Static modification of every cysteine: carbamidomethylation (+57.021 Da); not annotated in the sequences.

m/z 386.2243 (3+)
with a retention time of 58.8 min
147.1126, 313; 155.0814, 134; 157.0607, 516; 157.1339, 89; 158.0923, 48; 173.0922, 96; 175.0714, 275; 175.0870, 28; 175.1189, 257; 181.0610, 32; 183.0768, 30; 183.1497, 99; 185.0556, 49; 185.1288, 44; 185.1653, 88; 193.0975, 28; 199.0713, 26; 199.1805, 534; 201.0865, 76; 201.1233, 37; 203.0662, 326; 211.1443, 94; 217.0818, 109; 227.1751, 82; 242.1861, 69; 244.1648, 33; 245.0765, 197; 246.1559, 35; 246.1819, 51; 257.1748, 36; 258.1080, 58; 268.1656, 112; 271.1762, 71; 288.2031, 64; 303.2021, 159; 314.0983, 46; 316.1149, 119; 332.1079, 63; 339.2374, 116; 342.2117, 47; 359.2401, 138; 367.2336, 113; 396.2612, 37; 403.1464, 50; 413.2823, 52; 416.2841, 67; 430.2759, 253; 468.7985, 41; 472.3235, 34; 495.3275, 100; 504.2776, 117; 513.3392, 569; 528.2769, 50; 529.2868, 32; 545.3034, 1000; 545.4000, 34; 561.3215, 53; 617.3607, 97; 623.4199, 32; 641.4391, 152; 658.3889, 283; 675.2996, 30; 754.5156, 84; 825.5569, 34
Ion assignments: y1+ (147.1126); y2+ (246.1819); y3+ (303.2021); y4+ (416.2841); y5+ (513.3392); y5++ (257.1748); y6+ (641.4391); y7+ (754.5156); y8+ (825.5569); y8++ (413.2823); b2+ (203.0662); b3+ (332.1079); b4+ (403.1464); y9-H2O++ (468.7985); b2-H2O+ (185.0556); b3-H2O+ (314.0983); a2+ (175.0714); internal PLG (268.1656); internal DEA (316.1149); internal LKP (339.2374); internal PLGV (367.2336); internal KPLG (396.2612)
Candidate: SDEALKPLGVK
Certainty: very strong, 99%
PTMs: none | Elemental formula: C51H89N13O17 | Cleavages seen: 9 of 10 | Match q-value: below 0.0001 | Observed mass: 1155.651 Da

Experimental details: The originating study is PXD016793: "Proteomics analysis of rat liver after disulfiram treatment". Sample source (organism): Rattus norvegicus. Sample details: strain: Sprague-Dawley; material: liver; treatment: none (standard diet alone); dose: 0 mg/kg body weight; medium: standard diet; time: 12 weeks. The protease here was trypsin. Spectra were recorded on Q Exactive using HCD fragmentation.